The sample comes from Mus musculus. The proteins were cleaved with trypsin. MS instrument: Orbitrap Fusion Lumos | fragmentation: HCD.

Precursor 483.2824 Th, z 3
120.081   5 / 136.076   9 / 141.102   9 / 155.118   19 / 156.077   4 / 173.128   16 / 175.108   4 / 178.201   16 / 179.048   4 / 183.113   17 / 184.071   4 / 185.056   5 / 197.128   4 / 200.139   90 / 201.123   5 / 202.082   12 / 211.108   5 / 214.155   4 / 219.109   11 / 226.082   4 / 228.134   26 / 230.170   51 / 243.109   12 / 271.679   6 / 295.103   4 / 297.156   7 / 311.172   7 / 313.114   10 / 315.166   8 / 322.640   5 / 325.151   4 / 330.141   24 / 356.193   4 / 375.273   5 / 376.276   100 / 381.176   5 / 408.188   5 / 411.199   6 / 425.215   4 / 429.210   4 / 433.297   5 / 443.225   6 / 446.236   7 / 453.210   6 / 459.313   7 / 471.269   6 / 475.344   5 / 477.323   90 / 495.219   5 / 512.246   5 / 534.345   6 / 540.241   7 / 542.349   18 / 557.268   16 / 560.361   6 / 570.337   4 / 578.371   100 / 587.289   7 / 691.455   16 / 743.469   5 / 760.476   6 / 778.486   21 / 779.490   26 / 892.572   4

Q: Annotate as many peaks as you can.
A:
* 376.276 = y1
* 477.323 = y2
* 578.371 = y3
* 691.455 = y4
* 778.486 = y5
* 228.134 = b2
* 315.166 = b3
* 429.210 = b4
* 557.268 = b5
* 459.313 = y2-H2O
* 560.361 = y3-H2O
* 760.476 = y5-H2O
* 211.108 = b2-NH3
* 297.156 = b3-H2O
* 411.199 = b4-H2O
* 540.241 = b5-NH3
* 200.139 = a2
* 173.128 = internal IS-CO
* 183.113 = internal IS-H2O
* 184.071 = internal SN-H2O
* 201.123 = internal IS
* 202.082 = internal SN
* 243.109 = internal NQ
* 330.141 = internal SNQ
* 356.193 = internal NQL
* 443.225 = internal ISNQ
* 230.170 = intact tag

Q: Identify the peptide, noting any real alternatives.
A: NISNQLSITTK[TMT6plex], probability 99%

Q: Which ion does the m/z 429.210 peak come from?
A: The peak at m/z 429.210 is the ion b4, which here means the first 4 residues (NISN), charge 1+.

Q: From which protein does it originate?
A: Secernin-3 (Scrn3, Q3TMH2), residues 183 to 193.